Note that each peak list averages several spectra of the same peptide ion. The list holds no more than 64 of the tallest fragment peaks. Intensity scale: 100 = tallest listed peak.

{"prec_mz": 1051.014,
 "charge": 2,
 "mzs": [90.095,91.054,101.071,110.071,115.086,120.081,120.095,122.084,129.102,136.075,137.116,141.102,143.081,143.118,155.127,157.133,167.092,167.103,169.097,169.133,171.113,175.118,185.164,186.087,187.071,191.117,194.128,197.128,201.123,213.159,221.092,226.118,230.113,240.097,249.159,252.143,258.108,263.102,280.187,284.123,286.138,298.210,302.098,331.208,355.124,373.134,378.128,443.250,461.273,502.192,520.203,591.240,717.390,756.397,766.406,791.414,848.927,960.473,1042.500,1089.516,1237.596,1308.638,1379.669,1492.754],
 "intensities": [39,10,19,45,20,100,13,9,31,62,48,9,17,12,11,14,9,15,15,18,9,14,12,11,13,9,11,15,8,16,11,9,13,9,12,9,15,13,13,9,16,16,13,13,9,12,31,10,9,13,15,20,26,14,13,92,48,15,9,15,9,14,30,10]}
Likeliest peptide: AAFDDAIAAR[Label:13C(6)15N(4)]ENEQQYIR[Label:13C(6)15N(4)] (0.99)
Mods: a heavy SILAC label on R10 and a heavy SILAC label on R18; Protein: Modulator of FtsH protease HflK (hflK, P0ABC7)
Matched peaks: [(298.210, "y(2)+ +IR[Label:13C(6)15N(4)]"), (461.273, "y(3)+ +Y"), (717.390, "y(5)+ +QQ"), (960.473, "y(7)+ +NE"), (1089.516, "y(8)+ +E"), (791.414, "y(13)++"), (848.927, "y(14)++ +D"), (143.081, "b(2)+ +AA"), (520.203, "b(5)+ +FDD"), (591.240, "b(6)+ +A"), (502.192, "b(5)-H2O+"), (115.086, "a(2)+"), (1042.500, "p-NH3++"), (187.071, "internal-DA"), (230.113, "internal-EQ-CO"), (240.097, "internal-EQ-H2O"), (258.108, "internal-EQ"), (263.102, "internal-FD"), (302.098, "internal-DDA"), (355.124, "internal-ENE-H2O"), (373.134, "internal-ENE"), (378.128, "internal-FDD"), (101.071, "imm(Q)"), (120.081, "imm(F)"), (136.075, "imm(Y)")]

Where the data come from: The specimen is from Escherichia coli. The peptide ions were fragmented by HCD.